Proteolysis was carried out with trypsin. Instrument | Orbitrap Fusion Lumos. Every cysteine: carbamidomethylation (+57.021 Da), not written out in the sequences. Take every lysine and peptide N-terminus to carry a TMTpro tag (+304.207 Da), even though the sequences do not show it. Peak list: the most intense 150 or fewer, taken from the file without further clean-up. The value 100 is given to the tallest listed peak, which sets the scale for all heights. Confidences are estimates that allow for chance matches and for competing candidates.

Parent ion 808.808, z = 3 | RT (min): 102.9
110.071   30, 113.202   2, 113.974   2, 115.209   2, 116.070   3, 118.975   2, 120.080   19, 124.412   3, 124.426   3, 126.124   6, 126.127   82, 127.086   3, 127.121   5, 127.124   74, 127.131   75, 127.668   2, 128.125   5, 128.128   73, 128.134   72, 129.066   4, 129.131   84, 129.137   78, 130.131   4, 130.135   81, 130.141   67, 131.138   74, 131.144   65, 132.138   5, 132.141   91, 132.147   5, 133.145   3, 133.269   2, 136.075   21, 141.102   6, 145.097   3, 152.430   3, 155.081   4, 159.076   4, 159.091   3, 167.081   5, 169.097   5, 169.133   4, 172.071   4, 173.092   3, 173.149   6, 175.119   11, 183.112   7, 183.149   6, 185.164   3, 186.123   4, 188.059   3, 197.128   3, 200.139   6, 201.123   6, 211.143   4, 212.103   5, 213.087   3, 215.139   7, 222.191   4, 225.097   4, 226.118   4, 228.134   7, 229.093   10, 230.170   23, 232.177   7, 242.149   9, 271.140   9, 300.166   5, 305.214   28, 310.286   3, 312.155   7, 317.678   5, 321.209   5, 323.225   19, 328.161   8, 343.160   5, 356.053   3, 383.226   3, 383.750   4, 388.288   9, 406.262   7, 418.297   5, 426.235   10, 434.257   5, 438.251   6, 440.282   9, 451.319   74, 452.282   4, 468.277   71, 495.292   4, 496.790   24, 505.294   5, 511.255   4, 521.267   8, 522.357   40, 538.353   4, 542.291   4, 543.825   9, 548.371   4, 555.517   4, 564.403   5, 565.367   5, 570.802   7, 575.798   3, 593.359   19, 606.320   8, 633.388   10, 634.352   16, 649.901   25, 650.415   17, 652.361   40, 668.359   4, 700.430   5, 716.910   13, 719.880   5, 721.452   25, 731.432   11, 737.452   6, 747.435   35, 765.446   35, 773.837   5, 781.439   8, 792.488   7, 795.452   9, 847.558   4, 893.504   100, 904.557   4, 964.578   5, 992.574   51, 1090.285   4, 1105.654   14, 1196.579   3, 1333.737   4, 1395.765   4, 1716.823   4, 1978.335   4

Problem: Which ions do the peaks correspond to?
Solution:
126.124: reporter
126.127: reporter
127.121: reporter
127.124: reporter
127.131: reporter
128.125: reporter
128.128: reporter
128.134: reporter
129.131: reporter
129.137: reporter
130.131: reporter
130.135: reporter
130.141: reporter
131.138: reporter
131.144: reporter
132.138: reporter
132.141: reporter
132.147: reporter
133.145: reporter
136.075: imm(Y)
145.097: TA-CO internal
155.081: TA-H2O internal
172.071: GN internal
173.092: TA internal
183.112: SL-H2O internal
200.139: QV-CO internal
201.123: SL internal
228.134: QV internal
229.093: GGN internal
242.149: LQ internal
271.140: GNV internal
305.214: intact tag
328.161: GGNV internal
426.235: PSLQ internal
440.282: a1
451.319: y1
468.277: b1
522.357: y2
633.388: y3-NH3
634.352: b3-H2O
650.415: y3
652.361: b3
721.452: y4
737.452: a4
747.435: b4-H2O
765.446: b4
792.488: y5
893.504: b5
964.578: a6
992.574: b6
1105.654: b7
1333.737: b10

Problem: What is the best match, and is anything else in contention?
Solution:
  YPSLQVIGGNVVTAAQAK | 0.99

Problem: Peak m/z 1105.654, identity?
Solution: m/z 1105.654 represents b7, namely the first 7 residues (YPSLQVI), charge 1+.

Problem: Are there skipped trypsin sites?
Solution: No site was missed.